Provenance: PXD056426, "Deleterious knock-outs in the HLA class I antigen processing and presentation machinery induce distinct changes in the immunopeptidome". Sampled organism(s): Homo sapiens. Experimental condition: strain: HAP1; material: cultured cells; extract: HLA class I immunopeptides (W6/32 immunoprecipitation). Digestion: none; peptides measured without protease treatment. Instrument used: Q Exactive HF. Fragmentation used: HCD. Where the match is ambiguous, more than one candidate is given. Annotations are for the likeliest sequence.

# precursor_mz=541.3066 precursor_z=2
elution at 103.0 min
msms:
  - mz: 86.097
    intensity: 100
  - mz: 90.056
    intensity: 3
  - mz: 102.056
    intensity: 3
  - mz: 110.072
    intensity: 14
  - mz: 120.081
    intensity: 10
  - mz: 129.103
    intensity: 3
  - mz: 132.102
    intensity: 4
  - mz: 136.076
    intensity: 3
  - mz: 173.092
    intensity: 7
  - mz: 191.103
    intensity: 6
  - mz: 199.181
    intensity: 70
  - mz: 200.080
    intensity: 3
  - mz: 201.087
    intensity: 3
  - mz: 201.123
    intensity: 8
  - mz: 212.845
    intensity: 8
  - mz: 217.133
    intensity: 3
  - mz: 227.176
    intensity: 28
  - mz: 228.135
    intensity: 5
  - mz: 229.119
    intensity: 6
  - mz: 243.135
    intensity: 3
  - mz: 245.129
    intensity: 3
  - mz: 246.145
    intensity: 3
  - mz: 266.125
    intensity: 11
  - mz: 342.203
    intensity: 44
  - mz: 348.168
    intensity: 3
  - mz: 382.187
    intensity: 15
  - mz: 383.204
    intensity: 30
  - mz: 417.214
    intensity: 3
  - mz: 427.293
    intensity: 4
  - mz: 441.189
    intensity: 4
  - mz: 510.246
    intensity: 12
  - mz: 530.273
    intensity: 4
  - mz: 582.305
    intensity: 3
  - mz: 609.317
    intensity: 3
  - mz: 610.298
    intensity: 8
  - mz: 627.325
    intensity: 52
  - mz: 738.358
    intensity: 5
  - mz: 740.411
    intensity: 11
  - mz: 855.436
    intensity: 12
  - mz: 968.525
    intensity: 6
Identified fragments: y2 at 246.145, y3 at 383.204, y4 at 530.273, y5 at 627.325, y6 at 740.411, y7 at 855.436, y8 at 968.525, b2 at 227.176, b3 at 342.203, y2-H2O at 228.135, y2-NH3 at 229.119, y5-NH3 at 610.298, a2 at 199.181, int. PF-CO at 217.133, int. PF at 245.129, int. HQ at 266.125, int. PFH at 382.187, int. PFHQ at 510.246, imm. L/I at 86.097, imm. H at 110.072, imm. F at 120.081
Best candidate: ILDIPFHQV - 99%
Mods: none | Elemental formula: C52H80N12O13 | Monoisotopic mass: 1080.5968 Da | Intensity explained: 85% | Cleavages seen: 7 of 8 | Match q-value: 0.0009 | Protein: Mitochondrial tRNA-specific 2-thiouridylase 1 (TRMU, O75648) | Residues: 63-71 | Species: Homo sapiens | Neutral mass: 1080.599 Da | Residues whose order the peaks leave open: Q8-V9